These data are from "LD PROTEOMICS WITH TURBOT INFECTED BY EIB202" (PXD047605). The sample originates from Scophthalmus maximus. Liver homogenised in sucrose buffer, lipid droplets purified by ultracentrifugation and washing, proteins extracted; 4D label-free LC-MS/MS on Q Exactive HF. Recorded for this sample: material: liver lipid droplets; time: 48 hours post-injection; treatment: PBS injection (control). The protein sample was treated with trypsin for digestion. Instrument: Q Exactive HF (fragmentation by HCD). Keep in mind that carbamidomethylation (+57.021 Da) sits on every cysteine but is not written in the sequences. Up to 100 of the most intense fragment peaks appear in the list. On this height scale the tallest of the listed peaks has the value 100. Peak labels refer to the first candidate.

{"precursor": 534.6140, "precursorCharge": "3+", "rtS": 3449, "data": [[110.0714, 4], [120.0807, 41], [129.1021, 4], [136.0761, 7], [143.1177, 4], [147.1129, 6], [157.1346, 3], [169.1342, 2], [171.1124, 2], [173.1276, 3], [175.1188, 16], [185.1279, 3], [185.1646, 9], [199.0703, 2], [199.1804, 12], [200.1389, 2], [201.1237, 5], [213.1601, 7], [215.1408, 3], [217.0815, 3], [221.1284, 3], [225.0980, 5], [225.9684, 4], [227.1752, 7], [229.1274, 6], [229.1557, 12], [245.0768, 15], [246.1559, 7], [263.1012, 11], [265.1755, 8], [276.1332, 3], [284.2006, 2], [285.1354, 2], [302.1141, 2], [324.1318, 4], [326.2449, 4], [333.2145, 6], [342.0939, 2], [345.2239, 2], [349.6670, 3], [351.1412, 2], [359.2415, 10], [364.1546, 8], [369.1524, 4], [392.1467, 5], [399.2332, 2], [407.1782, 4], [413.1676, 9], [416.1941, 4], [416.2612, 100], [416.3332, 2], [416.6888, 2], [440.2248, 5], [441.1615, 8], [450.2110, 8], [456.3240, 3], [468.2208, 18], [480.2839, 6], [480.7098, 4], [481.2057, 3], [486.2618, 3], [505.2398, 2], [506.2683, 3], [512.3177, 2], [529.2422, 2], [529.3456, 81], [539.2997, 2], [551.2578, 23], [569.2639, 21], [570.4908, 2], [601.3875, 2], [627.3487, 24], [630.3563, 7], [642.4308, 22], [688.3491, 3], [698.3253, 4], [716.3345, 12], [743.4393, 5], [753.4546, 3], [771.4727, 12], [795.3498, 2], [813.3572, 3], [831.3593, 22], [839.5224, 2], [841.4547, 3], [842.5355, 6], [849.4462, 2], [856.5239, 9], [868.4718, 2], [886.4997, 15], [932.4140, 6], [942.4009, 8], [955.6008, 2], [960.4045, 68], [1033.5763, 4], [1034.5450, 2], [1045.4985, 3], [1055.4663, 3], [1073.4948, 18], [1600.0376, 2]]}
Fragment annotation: y1 +R (175.1188), y2 +A (246.1559), y3 +I (359.2415), y4 +G (416.2612), y5 +L (529.3456), y5^2+ (265.1755), y6 +I (642.4308), y7 +E (771.4727), y8 +D (886.4997), y9 +F (1033.5763), b2 +HS (225.0980), b4 +GS (369.1524), b5 +V (468.2208), b6 +T (569.2639), b6^2+ (285.1354), b7 +F (716.3345), b8 +D (831.3593), b9 +E (960.4045), b9^2+ (480.7098), b10 +I (1073.4948), y2-NH3 (229.1274), y4-NH3 (399.2332), y5-NH3 (512.3177), y7-H2O (753.4546), b4-H2O (351.1412), b5-H2O (450.2110), b6-H2O (551.2578), b6-H2O^2+ (276.1332), b7-H2O (698.3253), b7-H2O^2+ (349.6670), b8-H2O (813.3572), b8-H2O^2+ (407.1782), b9-H2O (942.4009), b10-H2O (1055.4663), a5 (440.2248), a9 (932.4140), a10 (1045.4985), LG-CO internal (143.1177), IA-CO internal (157.1346), LG internal (171.1124), VT-CO internal (173.1276), IA internal (185.1279), IL-CO internal (199.1804), VT internal (201.1237), DE-CO internal (217.0815), IL internal (227.1752), DE internal (245.0768), FD internal (263.1012), FDE internal (392.1467), immonium H (110.0714), immonium F (120.0807)
Best hit: HSGSVTFDEILGIAR
Probability: 0.99
Alternative assignments: none in contention
Mods: none
Precursor mass error: -0.5 ppm
Backbone bonds with an ion: 12 of 14
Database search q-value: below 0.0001
Neutral mass: 1600.820 Da